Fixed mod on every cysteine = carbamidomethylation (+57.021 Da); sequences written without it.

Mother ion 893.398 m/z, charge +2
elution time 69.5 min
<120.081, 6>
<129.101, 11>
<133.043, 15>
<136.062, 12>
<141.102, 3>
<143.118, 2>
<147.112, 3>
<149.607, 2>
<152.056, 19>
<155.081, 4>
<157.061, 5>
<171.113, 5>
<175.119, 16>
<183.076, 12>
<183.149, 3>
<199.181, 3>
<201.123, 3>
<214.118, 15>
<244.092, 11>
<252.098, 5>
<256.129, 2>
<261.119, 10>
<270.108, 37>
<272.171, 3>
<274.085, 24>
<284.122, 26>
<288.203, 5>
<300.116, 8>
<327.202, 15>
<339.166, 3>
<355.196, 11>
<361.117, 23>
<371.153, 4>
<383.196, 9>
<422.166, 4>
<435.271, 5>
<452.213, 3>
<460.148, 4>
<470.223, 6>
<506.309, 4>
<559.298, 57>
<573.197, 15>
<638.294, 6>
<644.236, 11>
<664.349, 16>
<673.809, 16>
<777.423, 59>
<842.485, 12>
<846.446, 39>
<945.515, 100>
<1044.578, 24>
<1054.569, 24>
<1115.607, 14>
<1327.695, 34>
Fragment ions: 175.119 y1 +R, 288.203 y2 +L, 435.271 y3 +F, 506.309 y4 +A, 777.423 y7 +PSS, 274.085 b2 +(ac)-AC, 361.117 b3 +S, 573.197 b5 +PD, 644.236 b6 +A, 846.446 y8-H3PO4, 945.515 y9-H3PO4, 1044.578 y10-H3PO4, 1327.695 y13-H3PO4, 664.349 y13-H3PO4^2, 143.118 internal AV-CO, 171.113 internal AV, 284.122 internal PDA, 371.153 internal SPDA, 383.196 internal PDAV, 460.148 internal CSPD, 120.081 F immonium, 133.043 C(cam) immonium
Peptide call: (ac)-ACSPDAVVS(ph)PSSAFLR (99%)
PTMs: acetylation on the N-terminus and phosphorylation on S9
Calculated monoisotopic mass: 1784.7805 Da
Matched intensity: 57%
Bond coverage: 9 of 15
Protein's organism: Homo sapiens
Order taken from the database: A1-C2, P4-D5, V7-S9, P10-S12

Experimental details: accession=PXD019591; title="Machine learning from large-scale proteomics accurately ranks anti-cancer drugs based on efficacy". Sample origin: Homo sapiens. Digestion protease: trypsin. Instrument | Q Exactive Plus.